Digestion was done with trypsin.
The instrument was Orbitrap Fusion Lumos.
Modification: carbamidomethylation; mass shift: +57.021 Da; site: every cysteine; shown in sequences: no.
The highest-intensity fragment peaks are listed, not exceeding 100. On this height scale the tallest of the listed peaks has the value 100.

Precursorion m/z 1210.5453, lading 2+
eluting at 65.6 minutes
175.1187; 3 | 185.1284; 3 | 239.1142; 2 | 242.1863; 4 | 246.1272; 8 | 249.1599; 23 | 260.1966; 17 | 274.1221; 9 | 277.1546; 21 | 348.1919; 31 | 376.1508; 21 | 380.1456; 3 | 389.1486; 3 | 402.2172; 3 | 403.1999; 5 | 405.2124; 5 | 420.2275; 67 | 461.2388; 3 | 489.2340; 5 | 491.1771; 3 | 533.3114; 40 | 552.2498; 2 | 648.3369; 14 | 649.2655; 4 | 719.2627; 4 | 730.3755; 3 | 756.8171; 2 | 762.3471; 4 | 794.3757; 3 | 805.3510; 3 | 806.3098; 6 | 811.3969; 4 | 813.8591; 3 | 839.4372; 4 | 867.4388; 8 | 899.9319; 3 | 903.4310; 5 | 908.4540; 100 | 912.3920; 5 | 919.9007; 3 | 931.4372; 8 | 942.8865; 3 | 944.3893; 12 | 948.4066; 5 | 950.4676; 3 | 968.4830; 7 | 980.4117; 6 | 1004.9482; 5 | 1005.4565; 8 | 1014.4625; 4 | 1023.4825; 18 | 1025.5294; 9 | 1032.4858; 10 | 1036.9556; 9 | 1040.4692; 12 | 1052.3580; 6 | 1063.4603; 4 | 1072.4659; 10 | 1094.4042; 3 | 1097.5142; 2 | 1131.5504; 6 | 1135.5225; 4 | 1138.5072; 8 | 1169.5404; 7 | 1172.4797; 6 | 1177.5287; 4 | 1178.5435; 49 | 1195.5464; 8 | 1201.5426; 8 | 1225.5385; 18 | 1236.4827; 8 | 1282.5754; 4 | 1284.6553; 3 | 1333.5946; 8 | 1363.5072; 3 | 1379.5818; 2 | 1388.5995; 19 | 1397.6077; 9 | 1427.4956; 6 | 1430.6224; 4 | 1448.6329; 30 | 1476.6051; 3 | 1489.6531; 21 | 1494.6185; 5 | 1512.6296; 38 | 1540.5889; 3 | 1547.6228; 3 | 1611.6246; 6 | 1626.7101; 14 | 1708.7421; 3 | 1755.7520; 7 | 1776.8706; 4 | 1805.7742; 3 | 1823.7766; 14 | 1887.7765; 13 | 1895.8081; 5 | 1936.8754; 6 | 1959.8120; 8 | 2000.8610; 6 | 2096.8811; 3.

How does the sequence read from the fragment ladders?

Neutral mass 2419.076 Da (precursor m/z 1210.5453, 2+).

y ions read from the C-terminal end; the starting point is water plus a proton (19.018):
y2 260.1966: +241.1788 = a gap that could be K + L/I
y3 420.2275: +160.0309 = C(+57.02)
y4 533.3114: +113.0839 = L/I
y5 648.3369: +115.0255 = D
y6 811.3969: +163.0600 = Y
y7 908.4540: +97.0571 = P
y8 1023.4825: +115.0285 = D
y9 1138.5072: +115.0247 = D
y10 1225.5385: +87.0313 = S
y11 1388.5995: +163.0610 = Y
y12 1489.6531: +101.0536 = T
y13 1626.7101: +137.0570 = H
y14 1755.7520: +129.0419 = E
y16 1959.8120: +204.0600 = a gap that could be G + M(+15.99)
Taking the last y ion from MH+ leaves 460.27 = residues left unassigned

In the b series, reading runs from the N-terminus and begins at a proton (1.007):
b2 277.1546: +276.1473 = a gap that could be L/I + Y
b3 348.1919: +71.0373 = A
b? 794.3757: +446.1838 = residues left unassigned
b? 931.4372: +137.0615 = H
b? 1032.4858: +101.0486 = T
b? 1195.5464: +163.0606 = Y
b? 1282.5754: +87.0290 = S
b? 1397.6077: +115.0323 = D
b? 1512.6296: +115.0219 = D
b? 1887.7765: +375.1469 = residues left unassigned
b? 2000.8610: +113.0845 = L/I
MH+ - H2O - last b ion: 401.21 = residues left unassigned

From b 348.1919, y 1959.8120 and the neutral mass: 113.09 = L/I

These singly charged ions give only part of the sequence: [gap 276.1473]AL[gap 204.0600]EHTYSDDPYDLC[gap 241.1788]. L is written for L/I.

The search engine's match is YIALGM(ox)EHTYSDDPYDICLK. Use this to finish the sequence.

YI accounts for the 276.1473 gap (calc. 276.147).
GM(ox) accounts for the 204.0600 gap (calc. 204.057).
LK accounts for the 241.1788 gap (calc. 241.179).
Calculated mass 2419.071 Da; observed 2419.076 Da.

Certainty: near certain
Peak identities: internal IA (185.1284); internal HT (239.1142); y2-H2O (242.1863); internal IC-CO (246.1272); a2 (249.1599); y2 (260.1966); internal IC (274.1221); b2 (277.1546); b3 (348.1919); internal DPY (376.1508); internal DIC (389.1486); y3-H2O (402.2172); y3-NH3 (403.1999); y3 (420.2275); internal PYDI (489.2340); internal DDPY (491.1771); y4 (533.3114); y5 (648.3369); internal PYDIC (649.2655); b7-CH4SO (730.3755); b13²⁺ (756.8171); internal PYDICL (762.3471); b7 (794.3757); b14²⁺ (805.3510); y6 (811.3969); y13²⁺ (813.8591); b8-CH4SO (867.4388); y7 (908.4540); b8 (931.4372); y15-H2O²⁺ (942.8865); b16²⁺ (944.3893); y16-CH4SO²⁺ (948.4066); b9-CH4SO (968.4830); y16²⁺ (980.4117); y17-CH4SO²⁺ (1004.9482); y17-CH4SO²⁺ M+1 (1005.4565); b9-H2O (1014.4625); y8 (1023.4825); b9 (1032.4858); y17²⁺ (1036.9556); y18-CH4SO²⁺ (1040.4692); y18-H2O²⁺ (1063.4603); y18²⁺ (1072.4659); b10-CH4SO (1131.5504); y9 (1138.5072); b10-H2O (1177.5287); prec-CH4SO²⁺ (1178.5435); b10 (1195.5464); prec-H2O²⁺ (1201.5426); y10 (1225.5385); b11 (1282.5754); b12-H2O (1379.5818); y11 (1388.5995); b12 (1397.6077); b13-CH4SO (1448.6329); y12 (1489.6531); b13-H2O (1494.6185); b13 (1512.6296); y13 (1626.7101); b15-CH4SO (1708.7421); y14 (1755.7520); b16-CH4SO (1823.7766); b16 (1887.7765); y16-CH4SO (1895.8081); y16 (1959.8120); b17 (2000.8610); b18-CH4SO (2096.8811)